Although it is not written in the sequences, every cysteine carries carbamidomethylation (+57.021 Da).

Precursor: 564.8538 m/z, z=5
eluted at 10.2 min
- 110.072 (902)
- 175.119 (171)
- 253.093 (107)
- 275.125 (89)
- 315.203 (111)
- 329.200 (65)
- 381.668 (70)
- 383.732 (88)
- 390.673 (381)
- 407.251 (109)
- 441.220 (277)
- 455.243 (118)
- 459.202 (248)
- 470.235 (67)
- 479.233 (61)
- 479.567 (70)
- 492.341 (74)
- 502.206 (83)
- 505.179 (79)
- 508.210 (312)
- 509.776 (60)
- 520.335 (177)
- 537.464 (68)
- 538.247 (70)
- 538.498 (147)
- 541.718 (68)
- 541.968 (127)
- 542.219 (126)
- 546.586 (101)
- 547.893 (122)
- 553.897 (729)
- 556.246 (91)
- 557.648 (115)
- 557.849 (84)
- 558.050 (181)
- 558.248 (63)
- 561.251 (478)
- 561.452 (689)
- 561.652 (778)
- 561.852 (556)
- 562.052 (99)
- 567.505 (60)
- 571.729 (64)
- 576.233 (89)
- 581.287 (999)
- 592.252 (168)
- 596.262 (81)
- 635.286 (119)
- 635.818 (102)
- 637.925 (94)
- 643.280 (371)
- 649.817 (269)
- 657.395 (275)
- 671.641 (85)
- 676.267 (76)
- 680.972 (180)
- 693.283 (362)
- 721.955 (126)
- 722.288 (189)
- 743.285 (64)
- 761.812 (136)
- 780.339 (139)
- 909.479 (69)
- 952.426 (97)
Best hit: RIHIHHDHDHHSDHEHHSDHER [99%]
Mods: none
Molecular formula: C116H162N48O37
Calculated mass: 2819.2270 Da
Mass error: +2.0 ppm
Share of listed intensity explained: 83%
Bond coverage: 15 of 21
Protein's organism: Homo sapiens
Peaks accounted for: b9^2 (581.29) | H immonium (110.07) | precursor-NH3^5 isotope (561.65) | y13^3 (553.90) | precursor-NH3^5 (561.45) | precursor-NH3^5 2nd isotope (561.85) | precursor-H2O^5 (561.25) | y6^2 (390.67) | y5 (643.28) | y11^2 (693.28) | y12^3 (508.21) | y3 (441.22) | b5 (657.40) | b10^2 (649.82) | y7^2 (459.20) | y17^3 isotope (722.29) | b16^3 (680.97) | b4 (520.34) | y1 (175.12) | y9^2 (592.25) | y6 (780.34) | y12^2 (761.81) | y17^3 (721.96) | b15^3 (635.29) | b7^2 (455.24) | b3 (407.25) | HD internal (253.09) | b13^3 (546.59) | precursor-NH3^5 3rd isotope (562.05) | b15^2 (952.43) | y15^3 (637.93) | y4 (556.25) | HH internal (275.13) | HDHD internal (505.18) | y16^3 (676.27) | a4 (492.34) | b11^3 isotope (479.57) | y6-H2O^2 (381.67) | b7 (909.48) | b5^2 (329.20) | b11^3 (479.23)

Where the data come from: Material from Homo sapiens was analysed. Conditions of this sample: strain: U2OS; material: cells; extract: SUMO-modified peptides enriched; method: Q Exactive HF, fractionated; fraction: fraction 1. The digest was prepared with trypsin. Fragment ions were generated by HCD.